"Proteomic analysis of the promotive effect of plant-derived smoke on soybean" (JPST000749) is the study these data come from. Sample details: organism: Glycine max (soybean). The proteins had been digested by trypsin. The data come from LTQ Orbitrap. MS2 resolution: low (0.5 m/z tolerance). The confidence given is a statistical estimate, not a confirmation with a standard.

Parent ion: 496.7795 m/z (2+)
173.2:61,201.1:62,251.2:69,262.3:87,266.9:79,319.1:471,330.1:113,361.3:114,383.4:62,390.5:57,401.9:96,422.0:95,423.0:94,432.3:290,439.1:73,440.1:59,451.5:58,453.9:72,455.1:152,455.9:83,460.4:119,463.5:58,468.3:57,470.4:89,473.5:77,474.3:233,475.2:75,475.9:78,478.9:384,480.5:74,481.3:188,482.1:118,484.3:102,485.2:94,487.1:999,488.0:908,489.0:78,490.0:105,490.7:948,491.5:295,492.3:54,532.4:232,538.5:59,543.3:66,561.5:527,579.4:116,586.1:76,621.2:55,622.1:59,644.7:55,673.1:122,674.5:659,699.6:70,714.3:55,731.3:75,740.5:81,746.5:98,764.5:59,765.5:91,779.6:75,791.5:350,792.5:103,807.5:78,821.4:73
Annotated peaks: 262.3 is y2 +SR, 361.3 is y3 +V, 474.3 is y4 +L, 561.5 is y5 +S, 674.5 is y6 +I, 821.4 is y7 +F, 319.1 is b3 +NGF, 432.3 is b4 +I, 731.3 is b7 +SLV, 543.3 is y5-18, 475.2 is y4 isotope
First choice: NGFISLVSR - confident, 99%
Monoisotopic mass: 991.5451 Da
Intensity explained: 25%
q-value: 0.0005
Measured neutral mass: 991.544 Da
Stretches of unproven order: N1-G2, S8-R9